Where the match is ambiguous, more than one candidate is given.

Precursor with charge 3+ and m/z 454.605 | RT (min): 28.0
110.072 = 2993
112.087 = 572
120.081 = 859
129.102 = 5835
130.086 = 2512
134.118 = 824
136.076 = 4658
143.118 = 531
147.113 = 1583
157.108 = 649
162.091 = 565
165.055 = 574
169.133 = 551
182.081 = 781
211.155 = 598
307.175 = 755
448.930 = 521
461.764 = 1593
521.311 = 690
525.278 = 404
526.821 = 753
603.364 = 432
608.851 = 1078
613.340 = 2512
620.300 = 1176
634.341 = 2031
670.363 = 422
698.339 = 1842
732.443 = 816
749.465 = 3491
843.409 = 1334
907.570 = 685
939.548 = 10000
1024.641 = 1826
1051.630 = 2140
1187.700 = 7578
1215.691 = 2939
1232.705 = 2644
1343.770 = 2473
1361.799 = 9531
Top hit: RVKGGDGIRIYK
Confidence: very high, 99%
Modifications: none; Elemental formula: C60H104N20O16; Calculated monoisotopic mass: 1360.7939 Da; Cleavages seen: 5 of 11; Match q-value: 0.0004; Measured neutral mass: 1360.793 Da
Peak labels: b9 = 939.548; prec = 1361.799; y11-H2O = 1187.700; y1-H2O = 129.102; immonium Y = 136.076; y6 = 749.465; b11 = 1215.691; y1-NH3 = 130.086; b6 = 613.340; b9-NH3++ = 461.764; y1 = 147.113; b2-NH3++ = 120.081; y6-NH3 = 732.443; b6++ = 307.175; b10++ = 526.821; immonium R-NH3 = 112.087; prec-NH3+++ = 448.930; b7 = 670.363

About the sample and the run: Sample species: Homo sapiens. Recorded for this sample: material: ovarian tumor tissue; clinical group: high-grade serous ovarian carcinoma; extract: MHC class I immunoprecipitated peptides (W6/32). Which protease was used? None; the peptides were measured undigested. The instrument in this experiment was Q Exactive HF.